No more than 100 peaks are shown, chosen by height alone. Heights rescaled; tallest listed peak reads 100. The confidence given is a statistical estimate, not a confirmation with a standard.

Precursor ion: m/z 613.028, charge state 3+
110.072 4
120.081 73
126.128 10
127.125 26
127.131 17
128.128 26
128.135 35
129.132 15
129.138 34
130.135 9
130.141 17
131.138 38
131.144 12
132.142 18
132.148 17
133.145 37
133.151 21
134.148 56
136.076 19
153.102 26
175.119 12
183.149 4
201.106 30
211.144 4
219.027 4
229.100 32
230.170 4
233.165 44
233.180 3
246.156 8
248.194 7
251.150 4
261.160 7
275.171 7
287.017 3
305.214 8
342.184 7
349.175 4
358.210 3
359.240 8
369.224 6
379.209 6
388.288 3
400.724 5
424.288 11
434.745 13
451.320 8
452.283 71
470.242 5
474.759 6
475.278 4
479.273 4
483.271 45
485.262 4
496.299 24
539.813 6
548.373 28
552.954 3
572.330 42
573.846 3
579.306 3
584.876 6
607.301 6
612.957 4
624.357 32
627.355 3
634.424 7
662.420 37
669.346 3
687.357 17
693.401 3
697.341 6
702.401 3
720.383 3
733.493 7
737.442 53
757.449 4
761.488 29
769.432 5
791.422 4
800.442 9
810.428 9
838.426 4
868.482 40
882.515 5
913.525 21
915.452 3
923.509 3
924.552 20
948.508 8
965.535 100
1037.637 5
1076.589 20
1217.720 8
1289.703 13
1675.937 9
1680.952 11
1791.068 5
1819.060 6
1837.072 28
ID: (tmtpro)-FPLVYILDPK(tmtpro) with an aluminium ion in place of three protons (+23.958 Da); the site is not settled, 90%
Neutral mass: 1836.062 Da
Annotation: 451.320 y1+, 548.373 y2+, 687.357 y3+, 800.442 y4+, 400.724 y4++, 913.525 y5+, 1076.589 y6+, 693.401 y9++, 452.283 b1+, 662.420 b3+, 761.488 b4+, 924.552 b5+, 1037.637 b6+, 1289.703 b8+, 669.346 y3-H2O+, 424.288 a1+, 634.424 a3+, 733.493 a4+, 1837.072 precursor+, 120.081 imm F, 136.076 imm Y, 305.214 tag ion, 126.128 reporter, 127.125 reporter, 127.131 reporter, 128.128 reporter, 128.135 reporter, 129.132 reporter, 129.138 reporter, 130.135 reporter, 130.141 reporter, 131.138 reporter, 131.144 reporter, 132.142 reporter, 132.148 reporter, 133.145 reporter, 133.151 reporter, 134.148 reporter

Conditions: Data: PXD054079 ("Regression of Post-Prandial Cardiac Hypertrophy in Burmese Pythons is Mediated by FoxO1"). Species of origin: Python bivittatus. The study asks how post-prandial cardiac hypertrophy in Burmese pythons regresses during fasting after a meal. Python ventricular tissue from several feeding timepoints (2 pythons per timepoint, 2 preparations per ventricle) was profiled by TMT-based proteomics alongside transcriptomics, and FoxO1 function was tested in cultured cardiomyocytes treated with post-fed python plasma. Conditions of this sample: material: heart ventricle tissue; mixed: pooled feeding timepoints (TMT multiplex). Digestion: trypsin. Spectra were acquired on Q Exactive HF-X. Processing: isotope clusters collapsed and converted to charge 1; other peaks left as measured.